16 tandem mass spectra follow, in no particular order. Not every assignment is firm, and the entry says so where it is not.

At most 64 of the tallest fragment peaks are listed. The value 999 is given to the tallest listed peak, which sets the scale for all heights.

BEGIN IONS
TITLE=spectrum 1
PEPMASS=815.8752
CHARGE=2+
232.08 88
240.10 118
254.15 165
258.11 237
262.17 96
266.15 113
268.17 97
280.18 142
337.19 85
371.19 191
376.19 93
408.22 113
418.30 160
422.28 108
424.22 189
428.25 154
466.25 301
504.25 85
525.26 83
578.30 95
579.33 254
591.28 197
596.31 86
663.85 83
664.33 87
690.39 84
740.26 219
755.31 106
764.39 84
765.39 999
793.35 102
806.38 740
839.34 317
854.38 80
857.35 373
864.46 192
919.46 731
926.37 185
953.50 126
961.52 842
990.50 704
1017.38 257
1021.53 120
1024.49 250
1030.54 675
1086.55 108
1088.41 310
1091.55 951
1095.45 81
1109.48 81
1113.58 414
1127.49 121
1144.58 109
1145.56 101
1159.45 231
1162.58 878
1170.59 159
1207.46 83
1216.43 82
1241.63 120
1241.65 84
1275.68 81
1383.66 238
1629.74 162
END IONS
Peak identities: y4 376.19, y6 504.25, y7 591.28, y9 806.38, y10 919.46, y11 990.50, y12 1091.55, y13 1162.58, b11 1127.49, y13-H2O 1144.58, y13-NH3 1145.56, b3-H3PO4 258.11, b4-H3PO4 371.19, b12-H3PO4 1086.55
First choice: TS[+79.9663]SIATALNTSGAGGSR
Assignment confidence: low, 45%
Alternative assignments: T[+79.9663]SSIATALNTSGAGGSR, very low, 35%; TSS[+79.9663]IATALNTSGAGGSR, very low, 20%

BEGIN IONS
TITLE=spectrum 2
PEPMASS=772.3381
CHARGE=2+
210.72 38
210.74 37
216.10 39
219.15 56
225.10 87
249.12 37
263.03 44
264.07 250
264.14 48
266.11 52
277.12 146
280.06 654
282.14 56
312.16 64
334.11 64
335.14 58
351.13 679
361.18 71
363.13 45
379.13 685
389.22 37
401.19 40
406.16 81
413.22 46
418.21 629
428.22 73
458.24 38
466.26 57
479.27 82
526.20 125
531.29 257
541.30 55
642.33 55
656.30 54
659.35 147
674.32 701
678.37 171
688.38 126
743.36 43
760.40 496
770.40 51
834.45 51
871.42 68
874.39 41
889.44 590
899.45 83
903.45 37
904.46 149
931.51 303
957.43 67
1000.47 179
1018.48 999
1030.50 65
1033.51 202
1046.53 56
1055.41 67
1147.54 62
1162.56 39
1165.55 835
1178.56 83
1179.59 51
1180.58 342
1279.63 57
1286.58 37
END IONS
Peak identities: y3 361.18, y4 418.21, y5 531.29, y6 659.35, y7 760.40, y8 889.44, y9 1018.48, y10 1165.55, b2 280.06, b3 379.13, b4 526.20, y6-NH3 642.33, y7-NH3 743.36, y8-H2O 871.42, y9-H2O 1000.47, y10-H2O 1147.54, b2-NH3 263.03, a3 351.13, int FE-CO 249.12, int FE 277.12, int FEE 406.16
First choice: C[+47.9847]QVFEETQIGGER
Assignment confidence: high, 85%

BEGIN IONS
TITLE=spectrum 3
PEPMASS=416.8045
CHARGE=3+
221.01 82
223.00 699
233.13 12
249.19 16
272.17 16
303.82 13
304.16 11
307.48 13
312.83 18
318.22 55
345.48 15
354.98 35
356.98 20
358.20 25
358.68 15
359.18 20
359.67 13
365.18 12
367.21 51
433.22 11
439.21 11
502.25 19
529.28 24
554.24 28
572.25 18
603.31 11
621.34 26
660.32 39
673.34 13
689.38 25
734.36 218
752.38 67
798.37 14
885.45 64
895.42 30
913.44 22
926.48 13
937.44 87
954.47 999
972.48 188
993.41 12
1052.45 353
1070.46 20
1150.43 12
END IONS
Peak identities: y2 304.16, y4-H3PO4 529.28, y5-H3PO4 660.32
First choice: S[+79.9663]RS[+79.9663]MS[+79.9663]RER
Assignment confidence: high, 85%

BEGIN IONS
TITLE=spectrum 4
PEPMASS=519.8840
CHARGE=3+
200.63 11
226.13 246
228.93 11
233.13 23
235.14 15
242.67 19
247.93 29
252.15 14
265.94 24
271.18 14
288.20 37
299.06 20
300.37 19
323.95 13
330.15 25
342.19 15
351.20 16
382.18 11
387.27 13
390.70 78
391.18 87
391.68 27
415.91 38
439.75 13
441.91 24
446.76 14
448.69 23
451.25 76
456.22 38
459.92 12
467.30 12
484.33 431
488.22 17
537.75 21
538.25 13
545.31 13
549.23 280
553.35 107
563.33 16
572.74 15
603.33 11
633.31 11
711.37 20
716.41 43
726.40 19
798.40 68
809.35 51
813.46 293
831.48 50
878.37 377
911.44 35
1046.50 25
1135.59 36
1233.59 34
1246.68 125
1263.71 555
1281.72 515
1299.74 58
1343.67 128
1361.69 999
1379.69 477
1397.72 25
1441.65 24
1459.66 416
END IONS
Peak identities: y2 288.20, y3 387.27, y4 484.33, y4^2+ 242.67, y7 911.44, y7^2+ 456.22, y2-NH3 271.18, y4-NH3 467.30, y5-H3PO4 553.35, y5-H2O 633.31, y6-H3PO4 716.41, y7-H3PO4 813.46, b2-H3PO4 226.13, b4-H3PO4 549.23, b6-H3PO4 809.35
First choice: RS[+79.9663]RS[+79.9663]PYS[+79.9663]PVLR
Assignment confidence: very high, 99%

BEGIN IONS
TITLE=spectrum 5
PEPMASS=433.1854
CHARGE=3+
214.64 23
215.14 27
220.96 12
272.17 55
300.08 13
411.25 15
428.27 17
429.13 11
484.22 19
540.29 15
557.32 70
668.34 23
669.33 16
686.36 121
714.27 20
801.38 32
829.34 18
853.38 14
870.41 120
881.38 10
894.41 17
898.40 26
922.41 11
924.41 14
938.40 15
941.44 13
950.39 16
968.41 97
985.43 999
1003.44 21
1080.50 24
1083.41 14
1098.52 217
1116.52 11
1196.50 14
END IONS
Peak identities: y2 272.17, y3 428.27, y3^2+ 214.64, y4 557.32, y5 686.36, y6 801.38, y8 1083.41, y9 1196.50, b2 215.14, y3-NH3 411.25, y4-NH3 540.29, y5-H2O 668.34, y5-NH3 669.33, y7-H3PO4 870.41, y8-H3PO4 985.43, y9-H3PO4 1098.52
First choice: TLDS[+79.9663]DEERPR
Assignment confidence: very high, 98%

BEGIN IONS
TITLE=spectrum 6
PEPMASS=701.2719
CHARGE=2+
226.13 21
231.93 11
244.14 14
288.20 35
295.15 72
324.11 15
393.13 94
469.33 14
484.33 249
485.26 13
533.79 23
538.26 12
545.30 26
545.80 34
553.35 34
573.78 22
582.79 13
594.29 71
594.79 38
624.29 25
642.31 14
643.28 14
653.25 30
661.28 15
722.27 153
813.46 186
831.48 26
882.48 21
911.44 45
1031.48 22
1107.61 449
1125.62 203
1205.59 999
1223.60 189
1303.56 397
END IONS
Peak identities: y2 288.20, y4 484.33, y7 911.44, b2 324.11, y5-H3PO4 553.35, y7-H3PO4 813.46, b2-H3PO4 226.13, b3-H3PO4 393.13, b5-H3PO4 653.25
First choice: S[+79.9663]RS[+79.9663]PYS[+79.9663]PVLR
Assignment confidence: high, 85%

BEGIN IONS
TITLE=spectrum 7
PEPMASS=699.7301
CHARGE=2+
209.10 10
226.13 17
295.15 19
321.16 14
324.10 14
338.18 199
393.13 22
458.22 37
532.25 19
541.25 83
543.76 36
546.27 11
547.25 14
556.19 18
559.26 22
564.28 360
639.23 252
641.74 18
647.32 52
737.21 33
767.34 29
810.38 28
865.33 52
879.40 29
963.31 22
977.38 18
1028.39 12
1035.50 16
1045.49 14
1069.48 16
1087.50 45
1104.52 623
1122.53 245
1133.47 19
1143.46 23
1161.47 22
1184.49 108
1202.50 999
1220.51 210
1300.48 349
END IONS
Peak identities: y2 338.18, y4 564.28, b2 324.10, y2-NH3 321.16, y4-H2O 546.27, y4-NH3 547.25, y5-H3PO4 647.32, y6-H3PO4 810.38, y7-H3PO4 977.38, y8-H3PO4 1133.47, b2-H3PO4 226.13, b3-H3PO4 393.13, b4-H3PO4 556.19, b5-H3PO4 737.21, b7-H3PO4 963.31
First choice: S[+79.9663]RS[+79.9663]YT[+79.9663]PEYR
Assignment confidence: very high, 99%

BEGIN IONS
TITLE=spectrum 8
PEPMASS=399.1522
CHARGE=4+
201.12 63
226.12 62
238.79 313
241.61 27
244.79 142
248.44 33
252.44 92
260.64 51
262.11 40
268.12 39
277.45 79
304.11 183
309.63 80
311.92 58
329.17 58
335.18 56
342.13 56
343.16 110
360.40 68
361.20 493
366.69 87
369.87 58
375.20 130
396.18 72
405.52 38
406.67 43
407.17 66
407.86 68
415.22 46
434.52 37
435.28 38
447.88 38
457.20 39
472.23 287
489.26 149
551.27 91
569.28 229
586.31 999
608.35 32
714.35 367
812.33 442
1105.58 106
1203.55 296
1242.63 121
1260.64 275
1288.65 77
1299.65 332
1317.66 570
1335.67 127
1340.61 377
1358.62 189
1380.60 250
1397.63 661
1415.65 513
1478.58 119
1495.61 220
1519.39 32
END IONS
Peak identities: y2 361.20, y3 489.26, y4 586.31, y3-NH3 472.23, y4-NH3 569.28
First choice: GHS[+79.9663]RS[+79.9663]RS[+79.9663]PQWR
Assignment confidence: low, 40%

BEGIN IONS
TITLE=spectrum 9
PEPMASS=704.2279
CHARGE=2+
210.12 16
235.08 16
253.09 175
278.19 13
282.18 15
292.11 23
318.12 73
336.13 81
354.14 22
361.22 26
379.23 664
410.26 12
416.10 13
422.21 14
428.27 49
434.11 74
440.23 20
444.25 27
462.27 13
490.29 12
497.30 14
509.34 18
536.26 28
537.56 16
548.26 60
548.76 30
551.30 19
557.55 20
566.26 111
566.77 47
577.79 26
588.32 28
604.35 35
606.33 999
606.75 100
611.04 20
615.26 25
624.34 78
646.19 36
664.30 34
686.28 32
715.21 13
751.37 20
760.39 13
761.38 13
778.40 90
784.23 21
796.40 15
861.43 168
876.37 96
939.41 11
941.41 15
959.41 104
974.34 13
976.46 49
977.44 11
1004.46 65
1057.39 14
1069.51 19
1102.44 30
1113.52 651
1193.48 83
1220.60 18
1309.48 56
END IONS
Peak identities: y3 428.27, y7 974.34, b2 253.09, b3 434.11, b5 646.19, y3-H2O 410.26, y4-H3PO4 497.30, y5-H3PO4 664.30, y7-H3PO4 876.37, y8-H3PO4 1057.39, b2-H2O 235.08, b3-H3PO4 336.13, b3-H2O 416.10, b6-H3PO4 715.21
First choice: HDT[+79.9663]PDS[+79.9663]S[+79.9663]PRR
Assignment confidence: high, 85%

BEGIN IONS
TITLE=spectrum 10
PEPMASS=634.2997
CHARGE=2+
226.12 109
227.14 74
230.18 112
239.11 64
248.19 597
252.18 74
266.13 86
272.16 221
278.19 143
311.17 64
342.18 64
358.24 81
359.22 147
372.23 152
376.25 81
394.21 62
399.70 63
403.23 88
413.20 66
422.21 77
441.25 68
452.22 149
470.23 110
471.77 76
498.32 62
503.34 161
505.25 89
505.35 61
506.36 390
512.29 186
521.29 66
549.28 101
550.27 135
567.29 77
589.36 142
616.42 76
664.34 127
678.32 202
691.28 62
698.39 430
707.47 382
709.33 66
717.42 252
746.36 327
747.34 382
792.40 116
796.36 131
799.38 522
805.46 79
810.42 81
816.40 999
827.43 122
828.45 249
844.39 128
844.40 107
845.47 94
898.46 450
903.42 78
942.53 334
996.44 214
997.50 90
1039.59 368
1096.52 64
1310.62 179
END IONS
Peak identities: y3 372.23, y6 709.33, y7 796.36, y9 996.44, b3 272.16, y4-H3PO4 441.25, y5-H3PO4 512.29, y7-H3PO4 698.39, y8-H3PO4 827.43, y9-H3PO4 898.46
First choice: TAVAESVAS[+79.9663]PQK
Assignment confidence: very high, 99%

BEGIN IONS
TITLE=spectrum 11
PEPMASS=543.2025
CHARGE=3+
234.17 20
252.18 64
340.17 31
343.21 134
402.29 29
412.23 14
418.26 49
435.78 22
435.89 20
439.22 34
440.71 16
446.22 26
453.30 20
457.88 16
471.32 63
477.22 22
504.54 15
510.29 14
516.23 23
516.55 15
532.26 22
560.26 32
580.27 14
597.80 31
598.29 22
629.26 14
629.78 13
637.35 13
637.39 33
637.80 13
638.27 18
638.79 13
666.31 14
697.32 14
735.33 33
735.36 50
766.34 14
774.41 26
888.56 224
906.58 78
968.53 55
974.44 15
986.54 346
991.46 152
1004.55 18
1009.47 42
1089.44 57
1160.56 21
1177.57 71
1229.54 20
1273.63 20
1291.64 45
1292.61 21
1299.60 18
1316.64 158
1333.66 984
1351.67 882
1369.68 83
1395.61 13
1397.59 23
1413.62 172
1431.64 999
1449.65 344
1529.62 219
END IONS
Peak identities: y3 343.21, y5 666.31, y4-H3PO4 412.23, y6-H3PO4 735.33, b4-H3PO4 340.17, b6-H3PO4 560.26, b7-H3PO4 697.32
First choice: RGGS[+79.9663]GYHS[+79.9663]RS[+79.9663]PAR
Assignment confidence: high, 85%

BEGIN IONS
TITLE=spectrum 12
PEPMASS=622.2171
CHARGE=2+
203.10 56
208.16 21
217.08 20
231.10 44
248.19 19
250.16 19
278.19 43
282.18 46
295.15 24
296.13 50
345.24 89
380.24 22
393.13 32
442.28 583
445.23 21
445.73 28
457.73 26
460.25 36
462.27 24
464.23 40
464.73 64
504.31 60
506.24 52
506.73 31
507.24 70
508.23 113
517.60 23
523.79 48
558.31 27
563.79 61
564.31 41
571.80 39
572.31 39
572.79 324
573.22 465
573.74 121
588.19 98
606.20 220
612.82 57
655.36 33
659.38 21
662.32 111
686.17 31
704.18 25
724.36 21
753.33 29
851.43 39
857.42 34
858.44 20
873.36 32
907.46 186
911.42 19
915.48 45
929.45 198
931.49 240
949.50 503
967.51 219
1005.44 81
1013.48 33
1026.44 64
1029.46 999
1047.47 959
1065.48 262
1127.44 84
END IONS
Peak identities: y4 442.28, y7 753.33, y7-H3PO4 655.36, b3-H3PO4 393.13, b6-H3PO4 704.18, precursor-H3PO4^2+ 573.22
First choice: S[+79.9663]RS[+79.9663]GSS[+79.9663]PGLR
Assignment confidence: low, 55%

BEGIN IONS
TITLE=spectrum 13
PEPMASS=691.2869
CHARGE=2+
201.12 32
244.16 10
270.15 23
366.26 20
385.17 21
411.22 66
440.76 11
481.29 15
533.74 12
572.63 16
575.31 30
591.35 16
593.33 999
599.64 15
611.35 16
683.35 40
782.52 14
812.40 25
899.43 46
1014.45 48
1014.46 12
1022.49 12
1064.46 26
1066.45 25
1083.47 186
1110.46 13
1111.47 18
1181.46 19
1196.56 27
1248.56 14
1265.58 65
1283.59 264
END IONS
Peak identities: y7 1014.45, y8 1181.46, b2 201.12, y8-H3PO4 1083.47, b3-H3PO4 270.15
First choice: LSS[+79.9663]ILS[+79.9663]T[+79.9663]HKR
Assignment confidence: low, 55%

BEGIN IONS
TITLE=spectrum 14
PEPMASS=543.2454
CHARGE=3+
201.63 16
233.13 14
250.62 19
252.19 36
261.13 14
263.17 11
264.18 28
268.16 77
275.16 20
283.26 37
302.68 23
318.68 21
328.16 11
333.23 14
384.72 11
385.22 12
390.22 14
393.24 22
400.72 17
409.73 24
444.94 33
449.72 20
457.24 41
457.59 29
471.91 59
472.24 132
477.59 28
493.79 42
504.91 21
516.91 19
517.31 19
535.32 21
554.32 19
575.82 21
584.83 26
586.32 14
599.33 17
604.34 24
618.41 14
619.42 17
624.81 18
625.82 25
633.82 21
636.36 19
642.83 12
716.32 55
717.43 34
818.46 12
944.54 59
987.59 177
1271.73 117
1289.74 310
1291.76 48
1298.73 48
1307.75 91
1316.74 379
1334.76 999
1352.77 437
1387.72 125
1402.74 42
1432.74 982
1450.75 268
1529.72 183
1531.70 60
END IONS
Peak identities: no ion series assigned
First choice: none found

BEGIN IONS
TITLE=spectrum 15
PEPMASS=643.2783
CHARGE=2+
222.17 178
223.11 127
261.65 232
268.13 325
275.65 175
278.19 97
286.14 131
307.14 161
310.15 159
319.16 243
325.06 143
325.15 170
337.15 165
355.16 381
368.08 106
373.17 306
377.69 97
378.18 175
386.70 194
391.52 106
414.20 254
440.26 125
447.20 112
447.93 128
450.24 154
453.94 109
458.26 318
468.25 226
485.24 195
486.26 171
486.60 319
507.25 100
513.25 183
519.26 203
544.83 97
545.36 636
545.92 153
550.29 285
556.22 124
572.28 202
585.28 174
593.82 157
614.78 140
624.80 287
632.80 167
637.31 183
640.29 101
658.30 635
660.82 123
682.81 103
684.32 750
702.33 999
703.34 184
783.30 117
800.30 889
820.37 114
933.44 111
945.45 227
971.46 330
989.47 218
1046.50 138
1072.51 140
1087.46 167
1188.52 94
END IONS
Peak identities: y2 307.14, y3 378.18, y7 800.30, y10 1087.46, y11 1188.52, b3 286.14, b4 373.17, b5 486.26, y4-H3PO4 447.20, y7-H3PO4 702.33, y10-H3PO4 989.47, b3-H2O 268.13, b4-H2O 355.16, b5-H2O 468.25, a5 458.26
First choice: PTSSLPGTS[+79.9663]AC[+57.0215]K
Assignment confidence: moderate, 80%
Alternative assignments: PTSSLPGT[+79.9663]SAC[+57.0215]K, very low, 20%

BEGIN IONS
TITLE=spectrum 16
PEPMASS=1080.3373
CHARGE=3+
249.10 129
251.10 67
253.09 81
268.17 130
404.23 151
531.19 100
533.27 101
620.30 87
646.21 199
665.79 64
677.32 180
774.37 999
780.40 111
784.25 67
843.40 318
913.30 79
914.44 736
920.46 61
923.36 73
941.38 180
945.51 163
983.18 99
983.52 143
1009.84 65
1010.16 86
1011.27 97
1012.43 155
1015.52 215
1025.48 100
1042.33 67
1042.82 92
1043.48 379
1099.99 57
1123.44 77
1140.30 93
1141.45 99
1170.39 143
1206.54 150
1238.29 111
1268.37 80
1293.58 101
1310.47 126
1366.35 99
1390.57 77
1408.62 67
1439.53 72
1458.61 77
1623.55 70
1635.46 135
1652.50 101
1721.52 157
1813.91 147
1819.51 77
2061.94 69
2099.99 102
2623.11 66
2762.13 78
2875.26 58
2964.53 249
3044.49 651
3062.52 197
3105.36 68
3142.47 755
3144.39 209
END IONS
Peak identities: y3 404.23, y4 533.27, y5 620.30, y6 677.32, y7 774.37, y8 941.38, y10 1141.45, b2 253.09, b4 531.19, b5 646.21, b9 1238.29, b10 1366.35, y8-H3PO4 843.40, y8-H2O 923.36, y9-H3PO4 914.44, y10-H3PO4 1043.48, y10-H2O 1123.44, y11-H3PO4 1206.54, y12-H3PO4 1293.58, b8-H3PO4 1011.27, b10-H3PO4 1268.37, b13-H3PO4 1635.46
First choice: HDYDDS[+79.9663]S[+79.9663]EEQS[+79.9663]AEDSYEAS[+79.9663]PGSETQR
Assignment confidence: high, 95%

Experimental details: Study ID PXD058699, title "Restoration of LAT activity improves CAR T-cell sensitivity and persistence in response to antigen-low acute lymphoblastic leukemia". The sample was sourced from Homo sapiens. Proteins were subjected to digestion with trypsin. Measurements were performed with Q Exactive HF-X as the instrument. Where isotope peaks gave a fragment's charge, it was converted to its singly charged m/z.